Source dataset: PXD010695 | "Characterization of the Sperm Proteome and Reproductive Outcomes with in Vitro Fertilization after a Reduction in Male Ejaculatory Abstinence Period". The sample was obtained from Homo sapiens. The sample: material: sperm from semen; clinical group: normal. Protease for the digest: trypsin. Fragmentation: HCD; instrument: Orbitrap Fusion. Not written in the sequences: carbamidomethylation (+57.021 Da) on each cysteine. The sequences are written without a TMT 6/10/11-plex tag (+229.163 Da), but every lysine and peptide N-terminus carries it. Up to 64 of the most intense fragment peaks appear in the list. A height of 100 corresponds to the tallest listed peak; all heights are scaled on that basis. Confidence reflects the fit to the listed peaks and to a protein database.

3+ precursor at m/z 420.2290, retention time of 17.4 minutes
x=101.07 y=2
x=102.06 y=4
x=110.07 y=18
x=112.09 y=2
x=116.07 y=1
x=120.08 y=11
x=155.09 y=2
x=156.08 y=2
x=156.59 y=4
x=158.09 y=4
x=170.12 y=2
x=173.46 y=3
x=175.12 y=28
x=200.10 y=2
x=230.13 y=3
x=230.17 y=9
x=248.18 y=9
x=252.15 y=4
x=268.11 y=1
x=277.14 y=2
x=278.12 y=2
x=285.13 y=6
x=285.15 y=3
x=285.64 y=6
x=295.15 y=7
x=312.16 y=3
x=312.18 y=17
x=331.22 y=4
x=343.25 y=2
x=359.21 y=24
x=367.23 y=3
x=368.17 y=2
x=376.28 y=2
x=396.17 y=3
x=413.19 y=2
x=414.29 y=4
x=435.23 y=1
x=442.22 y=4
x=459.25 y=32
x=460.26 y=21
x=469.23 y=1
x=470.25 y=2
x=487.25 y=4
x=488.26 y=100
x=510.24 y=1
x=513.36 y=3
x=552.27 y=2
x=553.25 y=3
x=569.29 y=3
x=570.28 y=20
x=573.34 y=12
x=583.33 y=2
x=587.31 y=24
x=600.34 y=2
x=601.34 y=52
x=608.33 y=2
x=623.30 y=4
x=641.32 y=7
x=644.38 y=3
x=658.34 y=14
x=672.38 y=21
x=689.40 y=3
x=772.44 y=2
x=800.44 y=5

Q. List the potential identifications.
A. EELAQFHR 99%

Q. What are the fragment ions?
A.
m/z 101.07: immonium Q
m/z 102.06: immonium E
m/z 110.07: immonium H
m/z 112.09: immonium R-17
m/z 120.08: immonium F
m/z 156.59: y2^2
m/z 158.09: y1-17
m/z 175.12: y1
m/z 200.10: int. AQ
m/z 230.13: y3^2
m/z 230.17: whole tag
m/z 285.13: int. FH
m/z 285.64: y4-17^2
m/z 295.15: y2-17
m/z 312.18: y2
m/z 331.22: a1
m/z 359.21: b1
m/z 413.19: int. QFH
m/z 442.22: y3-17
m/z 459.25: y3
m/z 460.26: a2
m/z 470.25: b2-18
m/z 488.26: b2
m/z 569.29: y4-18
m/z 570.28: y4-17
m/z 573.34: a3
m/z 583.33: b3-18
m/z 587.31: y4
m/z 601.34: b3
m/z 641.32: y5-17
m/z 644.38: a4
m/z 658.34: y5
m/z 672.38: b4
m/z 772.44: a5
m/z 800.44: b5

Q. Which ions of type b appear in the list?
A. b1, b2, b3, b4 and b5.

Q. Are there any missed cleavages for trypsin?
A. No missed cleavages.